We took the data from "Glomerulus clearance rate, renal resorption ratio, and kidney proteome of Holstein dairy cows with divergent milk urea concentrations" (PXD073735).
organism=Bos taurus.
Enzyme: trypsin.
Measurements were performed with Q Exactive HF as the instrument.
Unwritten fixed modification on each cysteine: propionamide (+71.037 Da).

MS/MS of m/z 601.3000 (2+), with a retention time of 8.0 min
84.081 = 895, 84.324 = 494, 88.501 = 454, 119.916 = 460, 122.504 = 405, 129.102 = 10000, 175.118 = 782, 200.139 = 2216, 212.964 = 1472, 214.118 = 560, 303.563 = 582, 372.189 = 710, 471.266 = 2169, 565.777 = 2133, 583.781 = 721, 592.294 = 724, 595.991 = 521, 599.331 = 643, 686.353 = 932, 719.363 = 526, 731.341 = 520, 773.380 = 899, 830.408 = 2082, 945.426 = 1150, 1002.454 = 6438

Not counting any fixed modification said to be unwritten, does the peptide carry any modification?
Yes, this peptide carries deamidation on N4.

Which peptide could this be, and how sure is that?
AKGN[Deamidated]GSSQPGAAR
Assignment confidence: very strong, 99%

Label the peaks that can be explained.
84.08 [immonium K-NH3], 175.12 [y1], 200.14 [b2], 372.19 [b4], 471.27 [y5], 565.78 [y12²⁺], 592.29 [precursor-H2O²⁺], 599.33 [y6], 686.35 [y7], 731.34 [b8], 773.38 [y8], 830.41 [y9], 945.43 [y10], 1002.45 [y11]